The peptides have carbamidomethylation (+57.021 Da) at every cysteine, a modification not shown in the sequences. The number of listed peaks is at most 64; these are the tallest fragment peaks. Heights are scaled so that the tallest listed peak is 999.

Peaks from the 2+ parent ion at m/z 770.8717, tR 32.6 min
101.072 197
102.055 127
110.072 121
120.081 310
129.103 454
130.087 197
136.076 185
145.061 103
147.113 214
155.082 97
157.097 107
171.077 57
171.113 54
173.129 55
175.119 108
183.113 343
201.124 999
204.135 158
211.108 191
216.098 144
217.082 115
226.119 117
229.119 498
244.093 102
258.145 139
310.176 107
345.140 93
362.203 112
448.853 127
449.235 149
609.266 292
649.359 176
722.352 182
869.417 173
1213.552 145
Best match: EVVTDQFLCSGTGK
How sure: secure, 99%
Mods: only the fixed ones
Calculated mass: 1539.7239 Da
Bonds covered: 9 of 13
Source protein: Complement C2 (C2, A0A3Q2IDE0)
Organism: Equus caballus
Measured neutral mass: 1539.729 Da
Annotated peaks: 101.072 [immonium Q]; 102.055 [a1]; 120.081 [immonium F]; 129.103 [y1-H2O]; 130.087 [y1-NH3]; 145.061 [int(SG)]; 147.113 [y1]; 201.124 [a2]; 204.135 [y2]; 211.108 [b2-H2O]; 216.098 [int(GTG)]; 217.082 [int(TD)]; 229.119 [b2]; 244.093 [int(DQ)]; 310.176 [b3-H2O]; 345.140 [int(TDQ)]; 362.203 [y4]; 449.235 [y5]; 609.266 [y6]; 722.352 [y7]; 869.417 [y8]; 1213.552 [y11]

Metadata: The sample derives from Equus caballus. Conditions of this sample: material: synovial fluid; extract: native (no depletion). Digestion protease: trypsin. Instrument used: Q Exactive.